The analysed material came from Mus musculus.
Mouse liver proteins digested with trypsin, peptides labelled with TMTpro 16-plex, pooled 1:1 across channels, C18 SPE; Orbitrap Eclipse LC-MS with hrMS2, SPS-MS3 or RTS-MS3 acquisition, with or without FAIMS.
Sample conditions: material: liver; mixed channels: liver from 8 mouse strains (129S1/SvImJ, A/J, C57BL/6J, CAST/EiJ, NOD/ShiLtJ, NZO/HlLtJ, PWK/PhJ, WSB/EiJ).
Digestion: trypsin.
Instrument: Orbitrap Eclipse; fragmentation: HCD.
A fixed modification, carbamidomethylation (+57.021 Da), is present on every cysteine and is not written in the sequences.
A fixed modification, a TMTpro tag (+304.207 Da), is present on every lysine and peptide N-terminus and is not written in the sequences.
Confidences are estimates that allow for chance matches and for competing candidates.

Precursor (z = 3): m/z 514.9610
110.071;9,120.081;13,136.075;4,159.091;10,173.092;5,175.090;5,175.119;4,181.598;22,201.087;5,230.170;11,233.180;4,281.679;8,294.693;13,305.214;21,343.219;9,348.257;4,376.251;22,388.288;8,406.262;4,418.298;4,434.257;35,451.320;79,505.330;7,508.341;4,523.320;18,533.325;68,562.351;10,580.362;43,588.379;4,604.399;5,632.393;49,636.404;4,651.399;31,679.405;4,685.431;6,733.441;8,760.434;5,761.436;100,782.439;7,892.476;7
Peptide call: EVVEMAEK
Posterior probability: 0.99
Modified residues: only the fixed ones | Formula: C55[13C]14H117N11[15N]4O21S | Precursor error: -0.6 ppm | Matched intensity: 73% | Bonds covered: 7 of 7 | Neutral mass: 1541.861 Da
Fragment assignments:
451.320	y1 +K
580.362	y2 +E
651.399	y3 +A
782.439	y4 +M
434.257	b1 +E
533.325	b2 +V
632.393	b3 +V
761.436	b4 +E
892.476	b5 +M
562.351	y2-H2O
281.679	y2-H2O^2
406.262	a1
505.330	a2
604.399	a3
733.441	a4
173.092	internal-AE-CO
201.087	internal-AE
305.214	whole tag